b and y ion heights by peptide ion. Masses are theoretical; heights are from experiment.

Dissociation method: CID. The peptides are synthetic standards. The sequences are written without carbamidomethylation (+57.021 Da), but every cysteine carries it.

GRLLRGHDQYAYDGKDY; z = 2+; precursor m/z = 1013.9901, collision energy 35
(453.257 m/z, 80) = b8^2
(482.225 m/z, 30) = y4
(596.399 m/z, 20) = b5
(597.251 m/z, 20) = y5
(634.336 m/z, 20) = b11^2
(715.868 m/z, 20) = b12^2
(760.315 m/z, 20) = y6
(773.381 m/z, 999) = b13^2
(790.479 m/z, 30) = b7
(801.892 m/z, 20) = b14^2
(831.352 m/z, 20) = y7
(865.940 m/z, 90) = b15^2
(905.506 m/z, 350) = b8
(907.429 m/z, 10) = y15^2
(923.453 m/z, 669) = b16^2
(1122.474 m/z, 110) = y9
(1237.501 m/z, 20) = y10
(1431.581 m/z, 20) = y12
(1545.756 m/z, 30) = b13

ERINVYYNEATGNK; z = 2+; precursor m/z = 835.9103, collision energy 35
(261.156 m/z, 30) = y2
(286.151 m/z, 20) = b2
(318.177 m/z, 60) = y3
(399.235 m/z, 20) = b3
(419.225 m/z, 100) = y4
(448.709 m/z, 10) = y8^2
(490.262 m/z, 190) = y5
(513.278 m/z, 80) = b4
(526.762 m/z, 30) = b8^2
(579.775 m/z, 10) = y10^2
(591.283 m/z, 70) = b9^2
(612.346 m/z, 200) = b5
(619.305 m/z, 50) = y6
(626.801 m/z, 10) = b10^2
(677.325 m/z, 30) = b11^2
(705.836 m/z, 40) = b12^2
(733.348 m/z, 110) = y7
(762.857 m/z, 90) = b13^2
(771.389 m/z, 999) = y13^2
(775.410 m/z, 260) = b6
(896.411 m/z, 140) = y8
(938.473 m/z, 260) = b7
(1052.516 m/z, 130) = b8
(1059.474 m/z, 250) = y9
(1158.543 m/z, 50) = y10
(1181.559 m/z, 360) = b9
(1252.596 m/z, 280) = b10
(1272.585 m/z, 40) = y11
(1353.643 m/z, 180) = b11
(1385.670 m/z, 90) = y12
(1410.665 m/z, 120) = b12
(1524.708 m/z, 110) = b13

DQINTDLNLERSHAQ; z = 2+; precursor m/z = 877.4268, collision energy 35
(355.172 m/z, 51) = y3
(357.177 m/z, 63) = b3
(442.204 m/z, 76) = y4
(471.220 m/z, 38) = b4
(534.283 m/z, 51) = y9^2
(572.267 m/z, 63) = b5
(598.306 m/z, 329) = y5
(642.321 m/z, 63) = y11^2
(656.828 m/z, 38) = b11^2
(687.294 m/z, 139) = b6
(699.342 m/z, 341) = y12^2
(700.344 m/z, 63) = b12^2
(727.348 m/z, 341) = y6
(755.884 m/z, 696) = y13^2
(768.874 m/z, 923) = b13^2
(800.378 m/z, 101) = b7
(804.392 m/z, 999) = b14^2
(819.913 m/z, 822) = y14^2
(840.432 m/z, 215) = y7
(914.421 m/z, 38) = b8
(954.475 m/z, 329) = y8
(1027.505 m/z, 89) = b9
(1067.559 m/z, 569) = y9
(1156.548 m/z, 51) = b10
(1182.586 m/z, 240) = y10
(1283.634 m/z, 152) = y11
(1312.649 m/z, 164) = b11
(1397.677 m/z, 126) = y12
(1399.681 m/z, 164) = b12
(1510.761 m/z, 101) = y13
(1536.740 m/z, 76) = b13
(1607.777 m/z, 25) = b14

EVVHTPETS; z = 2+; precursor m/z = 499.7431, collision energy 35
(207.098 m/z, 360) = y2
(229.118 m/z, 80) = b2
(433.193 m/z, 200) = y4
(447.222 m/z, 999) = b8^2
(465.246 m/z, 40) = b4
(534.241 m/z, 40) = y5
(566.293 m/z, 120) = b5
(671.299 m/z, 120) = y6
(770.368 m/z, 160) = y7
(792.389 m/z, 320) = b7
(893.436 m/z, 160) = b8

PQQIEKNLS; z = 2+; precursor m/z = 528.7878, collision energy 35
(219.134 m/z, 43) = y2
(226.119 m/z, 269) = b2
(333.177 m/z, 32) = y3
(354.177 m/z, 269) = b3
(362.703 m/z, 32) = b6^2
(416.232 m/z, 21) = y7^2
(419.725 m/z, 215) = b7^2
(461.272 m/z, 150) = y4
(467.261 m/z, 999) = b4
(476.267 m/z, 795) = b8^2
(480.261 m/z, 43) = y8^2
(590.314 m/z, 183) = y5
(596.304 m/z, 451) = b5
(703.398 m/z, 215) = y6
(724.399 m/z, 269) = b6
(831.457 m/z, 344) = y7
(838.442 m/z, 118) = b7
(951.526 m/z, 32) = b8
(959.516 m/z, 21) = y8

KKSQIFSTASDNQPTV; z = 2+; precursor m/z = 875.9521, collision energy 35
(257.197 m/z, 20) = b2
(316.187 m/z, 420) = y3
(344.229 m/z, 20) = b3
(444.245 m/z, 40) = y4
(472.288 m/z, 30) = b4
(558.288 m/z, 120) = y5
(585.372 m/z, 150) = b5
(597.312 m/z, 20) = b11^2
(654.333 m/z, 80) = b12^2
(673.315 m/z, 40) = y6
(718.362 m/z, 420) = b13^2
(732.440 m/z, 270) = b6
(760.347 m/z, 190) = y7
(766.889 m/z, 130) = b14^2
(811.905 m/z, 150) = y15^2
(817.413 m/z, 509) = b15^2
(819.472 m/z, 220) = b7
(831.384 m/z, 130) = y8
(920.520 m/z, 170) = b8
(932.432 m/z, 80) = y9
(991.557 m/z, 280) = b9
(1019.464 m/z, 150) = y10
(1078.589 m/z, 100) = b10
(1166.532 m/z, 170) = y11
(1193.616 m/z, 599) = b11
(1279.616 m/z, 30) = y12
(1307.659 m/z, 160) = b12
(1407.675 m/z, 20) = y13
(1435.718 m/z, 999) = b13
(1494.707 m/z, 40) = y14

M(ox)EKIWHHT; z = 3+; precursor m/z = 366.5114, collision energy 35
(120.066 m/z, 222) = y1
(290.635 m/z, 111) = y4^2
(347.177 m/z, 999) = y5^2
(352.675 m/z, 333) = b5^2
(394.183 m/z, 333) = y3
(411.224 m/z, 333) = y6^2
(421.205 m/z, 111) = b6^2
(475.746 m/z, 555) = y7^2
(489.734 m/z, 666) = b7^2
(580.263 m/z, 111) = y4

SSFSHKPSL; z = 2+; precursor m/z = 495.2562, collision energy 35
(175.071 m/z, 60) = b2
(219.134 m/z, 40) = y2
(291.174 m/z, 90) = y5^2
(316.187 m/z, 290) = y3
(322.140 m/z, 40) = b3
(334.690 m/z, 130) = y6^2
(386.193 m/z, 50) = b7^2
(408.224 m/z, 999) = y7^2
(409.172 m/z, 70) = b4
(429.709 m/z, 230) = b8^2
(444.282 m/z, 310) = y4
(451.740 m/z, 210) = y8^2
(546.231 m/z, 130) = b5
(581.341 m/z, 280) = y5
(668.373 m/z, 400) = y6
(674.326 m/z, 330) = b6
(771.378 m/z, 30) = b7
(815.441 m/z, 120) = y7

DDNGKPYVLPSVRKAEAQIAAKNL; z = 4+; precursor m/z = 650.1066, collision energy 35
(231.061 m/z, 10) = b2
(246.145 m/z, 40) = y2
(315.203 m/z, 20) = y6^2
(374.240 m/z, 30) = y3
(402.126 m/z, 40) = b4
(445.277 m/z, 100) = y4
(471.284 m/z, 20) = y13^3
(479.272 m/z, 40) = y9^2
(500.295 m/z, 10) = y14^3
(501.748 m/z, 20) = b9^2
(514.790 m/z, 20) = y10^2
(516.314 m/z, 180) = y5
(530.221 m/z, 20) = b5
(532.646 m/z, 280) = y15^3
(547.630 m/z, 10) = b15^3
(550.275 m/z, 20) = b10^2
(570.340 m/z, 100) = y16^3
(578.838 m/z, 40) = y11^2
(590.644 m/z, 20) = b16^3
(603.363 m/z, 30) = y17^3
(614.323 m/z, 30) = b17^3
(627.273 m/z, 30) = b6
(629.398 m/z, 150) = y6
(657.718 m/z, 30) = y18^3
(690.069 m/z, 390) = y19^3
(694.704 m/z, 90) = b19^3
(706.423 m/z, 20) = y13^2
(718.383 m/z, 60) = b20^3
(721.375 m/z, 30) = b13^2
(732.767 m/z, 70) = y20^3
(742.062 m/z, 160) = b21^3
(749.939 m/z, 50) = y14^2
(751.774 m/z, 60) = y21^3
(757.457 m/z, 40) = y7
(784.760 m/z, 360) = b22^3
(785.423 m/z, 230) = b14^2
(790.337 m/z, 260) = b7
(798.465 m/z, 999) = y15^2
(820.941 m/z, 10) = b15^2
(822.775 m/z, 90) = b23^3
(828.494 m/z, 80) = y8
(855.007 m/z, 70) = y16^2
(885.463 m/z, 40) = b16^2
(889.405 m/z, 340) = b8
(904.541 m/z, 70) = y17^2
(920.981 m/z, 60) = b17^2
(957.536 m/z, 20) = y9
(985.010 m/z, 50) = b18^2
(986.073 m/z, 80) = y18^2
(1002.489 m/z, 140) = b9
(1034.599 m/z, 30) = y19^2
(1041.553 m/z, 30) = b19^2
(1077.071 m/z, 10) = b20^2
(1112.590 m/z, 70) = b21^2

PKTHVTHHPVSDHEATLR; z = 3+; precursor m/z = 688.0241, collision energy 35
(226.155 m/z, 70) = b2
(327.203 m/z, 30) = b3
(363.698 m/z, 60) = y6^2
(389.251 m/z, 10) = y3
(421.212 m/z, 20) = y7^2
(460.288 m/z, 170) = y4
(464.262 m/z, 80) = b4
(469.751 m/z, 220) = b8^2
(514.262 m/z, 20) = y9^2
(518.278 m/z, 50) = b9^2
(562.788 m/z, 619) = y10^2
(563.330 m/z, 539) = b5
(567.812 m/z, 100) = b10^2
(589.330 m/z, 90) = y5
(611.328 m/z, 30) = b11^2
(631.318 m/z, 260) = y11^2
(664.378 m/z, 40) = b6
(668.841 m/z, 120) = b12^2
(699.847 m/z, 20) = y12^2
(726.389 m/z, 410) = y6
(737.371 m/z, 50) = b13^2
(750.371 m/z, 290) = y13^2
(799.905 m/z, 280) = y14^2
(801.437 m/z, 270) = b7
(837.411 m/z, 30) = b15^2
(841.416 m/z, 80) = y7
(868.435 m/z, 629) = y15^2
(887.935 m/z, 20) = b16^2
(918.959 m/z, 999) = y16^2
(928.448 m/z, 320) = y8
(938.495 m/z, 400) = b8
(944.477 m/z, 70) = b17^2
(983.006 m/z, 50) = y17^2
(1027.517 m/z, 70) = y9
(1124.569 m/z, 549) = y10
(1261.628 m/z, 50) = y11
(1336.676 m/z, 10) = b12

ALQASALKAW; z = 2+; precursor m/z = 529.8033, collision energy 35
(185.128 m/z, 100) = b2
(205.097 m/z, 549) = y1
(276.134 m/z, 430) = y2
(313.187 m/z, 340) = b3
(338.195 m/z, 20) = y6^2
(384.224 m/z, 380) = b4
(392.240 m/z, 20) = b8^2
(404.229 m/z, 689) = y3
(427.758 m/z, 60) = b9^2
(437.743 m/z, 789) = y8^2
(471.256 m/z, 290) = b5
(494.285 m/z, 60) = y9^2
(517.313 m/z, 609) = y4
(542.293 m/z, 260) = b6
(588.350 m/z, 460) = y5
(655.377 m/z, 569) = b7
(675.382 m/z, 689) = y6
(746.420 m/z, 699) = y7
(783.472 m/z, 340) = b8
(854.509 m/z, 999) = b9
(874.478 m/z, 150) = y8

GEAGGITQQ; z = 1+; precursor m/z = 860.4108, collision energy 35
(258.108 m/z, 30) = b3
(315.130 m/z, 20) = b4
(376.183 m/z, 370) = y3
(485.235 m/z, 340) = b6
(489.267 m/z, 50) = y4
(546.288 m/z, 30) = y5
(586.283 m/z, 679) = b7
(603.310 m/z, 250) = y6
(674.347 m/z, 629) = y7
(714.342 m/z, 999) = b8
(803.389 m/z, 20) = y8

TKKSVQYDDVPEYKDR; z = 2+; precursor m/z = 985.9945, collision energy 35
(290.146 m/z, 10) = y2
(358.245 m/z, 20) = b3
(418.241 m/z, 30) = y3
(445.277 m/z, 20) = b4
(544.345 m/z, 60) = b5
(581.304 m/z, 190) = y4
(672.404 m/z, 90) = b6
(710.347 m/z, 30) = y5
(807.400 m/z, 999) = y6
(835.467 m/z, 90) = b7
(871.423 m/z, 699) = y14^2
(906.468 m/z, 989) = y7
(935.471 m/z, 80) = y15^2
(950.494 m/z, 290) = b8
(1021.495 m/z, 460) = y8
(1065.521 m/z, 599) = b9
(1136.522 m/z, 270) = y9
(1164.589 m/z, 569) = b10
(1299.585 m/z, 370) = y10
(1390.685 m/z, 110) = b12
(1427.644 m/z, 230) = y11
(1526.712 m/z, 140) = y12
(1553.748 m/z, 50) = b13
(1613.744 m/z, 270) = y13
(1681.843 m/z, 40) = b14
(1741.839 m/z, 30) = y14
(1796.870 m/z, 190) = b15